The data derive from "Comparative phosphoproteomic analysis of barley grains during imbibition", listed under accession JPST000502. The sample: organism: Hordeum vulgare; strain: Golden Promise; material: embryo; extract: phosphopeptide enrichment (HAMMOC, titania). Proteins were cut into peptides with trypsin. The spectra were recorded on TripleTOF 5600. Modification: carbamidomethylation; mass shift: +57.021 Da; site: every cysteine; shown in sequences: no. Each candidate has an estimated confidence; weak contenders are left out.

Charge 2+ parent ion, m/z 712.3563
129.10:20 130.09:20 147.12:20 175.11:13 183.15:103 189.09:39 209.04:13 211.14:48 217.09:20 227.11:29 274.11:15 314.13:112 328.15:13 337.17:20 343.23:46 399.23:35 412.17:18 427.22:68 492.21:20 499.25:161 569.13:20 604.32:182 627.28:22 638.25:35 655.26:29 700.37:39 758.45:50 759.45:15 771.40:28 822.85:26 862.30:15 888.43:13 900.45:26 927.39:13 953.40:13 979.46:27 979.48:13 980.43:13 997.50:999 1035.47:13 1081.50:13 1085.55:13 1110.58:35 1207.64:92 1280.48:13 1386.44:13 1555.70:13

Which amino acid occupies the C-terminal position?
Lysine [K].

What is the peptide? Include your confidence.
1. SEPIPEANNEPVK, 99%

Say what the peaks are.
314.13 is b3, 343.23 is y3, 427.22 is b4, 499.25 is y9(2+), 604.32 is y11(2+), 700.37 is y6, 771.40 is y7, 900.45 is y8, 979.48 is y9-H2O, 997.50 is y9, 1081.50 is b10, 1110.58 is y10, 1207.64 is y11